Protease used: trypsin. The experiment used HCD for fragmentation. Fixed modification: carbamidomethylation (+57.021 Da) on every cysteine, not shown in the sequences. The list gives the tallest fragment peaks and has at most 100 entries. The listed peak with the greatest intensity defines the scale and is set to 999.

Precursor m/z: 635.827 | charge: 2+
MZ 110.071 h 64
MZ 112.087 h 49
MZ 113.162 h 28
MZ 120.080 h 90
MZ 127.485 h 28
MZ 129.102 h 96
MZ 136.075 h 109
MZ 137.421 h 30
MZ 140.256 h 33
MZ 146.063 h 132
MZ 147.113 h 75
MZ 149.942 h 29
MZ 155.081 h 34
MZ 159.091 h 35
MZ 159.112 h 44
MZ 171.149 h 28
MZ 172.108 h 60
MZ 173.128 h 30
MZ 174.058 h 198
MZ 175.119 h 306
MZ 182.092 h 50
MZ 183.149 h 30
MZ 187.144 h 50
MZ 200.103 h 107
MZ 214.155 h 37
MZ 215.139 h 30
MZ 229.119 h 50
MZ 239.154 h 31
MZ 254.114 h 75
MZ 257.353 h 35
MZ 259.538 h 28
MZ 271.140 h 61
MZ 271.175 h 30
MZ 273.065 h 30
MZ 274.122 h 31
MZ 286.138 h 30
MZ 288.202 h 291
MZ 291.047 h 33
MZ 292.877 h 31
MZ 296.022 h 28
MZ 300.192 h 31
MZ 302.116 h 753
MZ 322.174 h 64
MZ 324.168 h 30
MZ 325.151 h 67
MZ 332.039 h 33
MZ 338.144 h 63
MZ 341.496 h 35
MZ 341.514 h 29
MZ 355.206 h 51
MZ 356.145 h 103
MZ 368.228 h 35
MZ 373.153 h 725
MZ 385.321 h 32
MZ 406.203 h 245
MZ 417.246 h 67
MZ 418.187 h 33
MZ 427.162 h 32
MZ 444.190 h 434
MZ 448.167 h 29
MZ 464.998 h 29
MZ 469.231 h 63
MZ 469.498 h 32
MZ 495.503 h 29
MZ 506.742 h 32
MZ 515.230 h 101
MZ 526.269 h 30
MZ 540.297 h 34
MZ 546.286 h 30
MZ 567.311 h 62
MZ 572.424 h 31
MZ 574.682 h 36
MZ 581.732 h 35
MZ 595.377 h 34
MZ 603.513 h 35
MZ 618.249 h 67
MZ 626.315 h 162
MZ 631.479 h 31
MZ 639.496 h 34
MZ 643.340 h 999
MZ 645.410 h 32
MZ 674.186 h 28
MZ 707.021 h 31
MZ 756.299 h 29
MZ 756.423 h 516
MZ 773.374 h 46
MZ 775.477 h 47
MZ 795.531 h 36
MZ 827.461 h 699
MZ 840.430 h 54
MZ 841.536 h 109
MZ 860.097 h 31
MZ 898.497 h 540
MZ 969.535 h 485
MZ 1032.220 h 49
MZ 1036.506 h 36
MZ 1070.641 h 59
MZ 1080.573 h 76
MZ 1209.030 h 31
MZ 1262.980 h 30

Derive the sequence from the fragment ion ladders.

The uncharged mass of the precursor at m/z 635.827 (2+) is 1269.639 Da.

y series read C-terminus first; origin at water plus a proton (19.018):
y1 175.119: +156.101 = R
y2 288.202: +113.083 = L/I
y3 417.246: +129.044 = E
y4 546.286: +129.040 = E
y5 643.340: +97.054 = P
y6 756.423: +113.083 = L/I
y7 827.461: +71.038 = A
y8 898.497: +71.036 = A
y9 969.535: +71.038 = A
MH+ minus the last y ion: 301.11 = a gap consistent with D + W

b ladder (N-terminus first), start = proton (1.007):
b1 174.058: +173.051 = M with the terminal +42.01
b2 302.116: +128.058 = Q
b3 373.153: +71.037 = A
b4 444.190: +71.037 = A
b5 515.230: +71.040 = A

The matching sequence is (ac)-MQAAALPEEIR, which has a calculated mass of 1269.639 Da. The steps do not tell L from I, so the letters chosen there are not shown by the ladders.

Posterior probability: 0.99
Peaks accounted for: y1 175.119, y2 288.202, y3 417.246, y4 546.286, y5 643.340, y5(2+) 322.174, y6 756.423, y7 827.461, y8 898.497, y9 969.535, b1 174.058, b2 302.116, b3 373.153, b4 444.190, b5 515.230, y2-NH3 271.175, y5-NH3 626.315, y10-NH3 1080.573, y10-H2O(2+) 540.297, b4-NH3 427.162, a1 146.063, a2 274.122, internal-QA-CO 172.108, internal-QA 200.103, internal-QAA 271.140, internal-PEE 356.145, internal-LPEE 469.231, imm R-NH3 112.087